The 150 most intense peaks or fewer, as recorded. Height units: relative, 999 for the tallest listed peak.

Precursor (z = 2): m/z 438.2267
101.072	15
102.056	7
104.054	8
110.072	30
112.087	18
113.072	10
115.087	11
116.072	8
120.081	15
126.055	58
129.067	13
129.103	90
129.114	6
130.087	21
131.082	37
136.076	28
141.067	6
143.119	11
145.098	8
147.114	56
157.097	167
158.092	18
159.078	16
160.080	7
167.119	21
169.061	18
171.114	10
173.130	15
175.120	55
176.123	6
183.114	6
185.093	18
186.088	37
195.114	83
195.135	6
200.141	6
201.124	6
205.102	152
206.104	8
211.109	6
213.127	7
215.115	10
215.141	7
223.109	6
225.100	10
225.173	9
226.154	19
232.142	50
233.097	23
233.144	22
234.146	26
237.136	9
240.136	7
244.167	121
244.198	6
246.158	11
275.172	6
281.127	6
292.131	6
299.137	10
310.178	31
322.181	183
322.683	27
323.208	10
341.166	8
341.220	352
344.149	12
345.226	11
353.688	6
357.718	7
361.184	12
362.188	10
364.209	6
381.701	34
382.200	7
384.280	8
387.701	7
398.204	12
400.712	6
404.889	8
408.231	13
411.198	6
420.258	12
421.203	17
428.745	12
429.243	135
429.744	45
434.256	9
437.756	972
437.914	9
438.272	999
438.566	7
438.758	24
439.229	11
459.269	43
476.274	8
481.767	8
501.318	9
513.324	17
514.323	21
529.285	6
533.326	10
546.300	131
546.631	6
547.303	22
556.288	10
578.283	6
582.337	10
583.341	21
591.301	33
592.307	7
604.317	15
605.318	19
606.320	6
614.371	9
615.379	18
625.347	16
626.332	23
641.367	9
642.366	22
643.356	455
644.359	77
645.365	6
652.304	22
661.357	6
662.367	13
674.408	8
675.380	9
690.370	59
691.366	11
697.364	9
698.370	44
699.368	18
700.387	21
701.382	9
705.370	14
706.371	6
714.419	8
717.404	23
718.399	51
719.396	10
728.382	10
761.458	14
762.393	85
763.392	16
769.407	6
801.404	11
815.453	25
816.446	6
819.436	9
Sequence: TMPSNVAR (near certain, 99%)
Chemical formula: C35H62N12O12S
Error: +6.6 ppm
Matched intensity: 22%
Species: Methanococcus maripaludis
Observed mass: 874.439 Da
Residues whose order the peaks leave open: none
Interpreted peaks: y1 at 175.120; y2 at 246.158; y3 at 345.226; y4 at 459.269; y5 at 546.300; y6 at 643.356; y6^2 at 322.181; y7^2 at 387.701; b2 at 233.097; y1-NH3 at 158.092; y6-H2O at 625.347; y6-NH3 at 626.332; a2 at 205.102; int. PSN-H2O at 281.127; int. PSN at 299.137; int. PSNV at 398.204; immonium M at 104.054; immonium R-NH3 at 112.087; immonium R at 129.114; y1 iso1 at 176.123; a2 iso1 at 206.104; y6^2 iso1 at 322.683; y5 iso1 at 547.303; y6 iso1 at 644.359; y6 iso2 at 645.365

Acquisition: Organisms in this study: Nitratidesulfovibrio vulgaris str. Hildenborough and Methanococcus maripaludis S2. Sample details: material: whole cells; medium: CCMA medium, anaerobic, 37 °C; time: stationary phase. Digest: trypsin. Acquisition details: instrument Orbitrap Exploris 480, fragmentation HCD.